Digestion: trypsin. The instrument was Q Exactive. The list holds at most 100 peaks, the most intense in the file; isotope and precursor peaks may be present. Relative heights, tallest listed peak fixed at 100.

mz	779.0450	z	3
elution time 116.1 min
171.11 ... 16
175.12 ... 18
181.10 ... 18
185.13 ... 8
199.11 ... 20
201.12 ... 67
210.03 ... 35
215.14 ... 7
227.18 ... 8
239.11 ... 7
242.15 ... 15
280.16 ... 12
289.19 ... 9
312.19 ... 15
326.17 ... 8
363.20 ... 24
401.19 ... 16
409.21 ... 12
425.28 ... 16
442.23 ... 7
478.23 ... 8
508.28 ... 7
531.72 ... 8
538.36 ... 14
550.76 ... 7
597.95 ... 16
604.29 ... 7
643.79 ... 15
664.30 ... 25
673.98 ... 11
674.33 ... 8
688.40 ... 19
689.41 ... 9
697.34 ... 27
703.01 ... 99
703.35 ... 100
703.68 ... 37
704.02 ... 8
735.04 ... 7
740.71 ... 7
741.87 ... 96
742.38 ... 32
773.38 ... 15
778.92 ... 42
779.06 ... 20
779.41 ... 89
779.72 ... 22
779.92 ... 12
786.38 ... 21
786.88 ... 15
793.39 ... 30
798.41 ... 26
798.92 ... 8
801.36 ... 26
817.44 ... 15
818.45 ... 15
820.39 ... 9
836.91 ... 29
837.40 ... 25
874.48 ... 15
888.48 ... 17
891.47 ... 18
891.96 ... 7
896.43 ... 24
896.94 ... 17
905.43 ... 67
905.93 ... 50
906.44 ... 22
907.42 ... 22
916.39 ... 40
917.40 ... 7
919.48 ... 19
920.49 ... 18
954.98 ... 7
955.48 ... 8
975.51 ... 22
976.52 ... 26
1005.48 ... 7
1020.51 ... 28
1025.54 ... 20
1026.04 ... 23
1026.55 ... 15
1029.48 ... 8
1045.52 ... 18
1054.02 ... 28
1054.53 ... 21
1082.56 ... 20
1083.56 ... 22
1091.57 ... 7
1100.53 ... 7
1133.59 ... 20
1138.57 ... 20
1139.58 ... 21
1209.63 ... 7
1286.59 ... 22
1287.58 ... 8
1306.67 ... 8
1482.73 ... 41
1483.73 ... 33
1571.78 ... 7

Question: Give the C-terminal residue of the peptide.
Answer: R (arginine).

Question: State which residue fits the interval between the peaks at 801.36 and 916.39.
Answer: The spacing of 115.03 matches aspartate (D), whose residue mass is 115.03.

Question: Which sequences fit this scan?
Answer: DLPTVHTATIGEAIDHWDTSR (confidence 0.99)

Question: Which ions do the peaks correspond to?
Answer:
175.12	y1+
201.12	a2+
312.19	int. LPT
326.17	b3+
363.20	y3+
401.19	y6++
409.21	b4-H2O+
478.23	y4+
508.28	b5-H2O+
550.76	y9++
643.79	y11++
664.30	y5+
703.01	y19+++
703.35	y19+++ 13C
703.68	y19+++ 13C2
704.02	y19+++ 13C3
740.71	y20+++
773.38	precursor-NH3+++
779.06	precursor+++
786.38	y14++
786.88	y14++ 13C
801.36	y6+
817.44	b8-H2O+
836.91	y15++
896.43	y16-H2O++
905.43	y16++
905.93	y16++ 13C
906.44	y16++ 13C2
916.39	y7+
917.40	y7+ 13C
1005.48	y18++
1029.48	y8+
1045.52	y19-NH3++
1054.02	y19++
1054.53	y19++ 13C
1100.53	y9+
1286.59	y11+
1287.58	y11+ 13C
1306.67	b13+
1482.73	y13-H2O+
1483.73	y13-H2O+ 13C
1571.78	y14+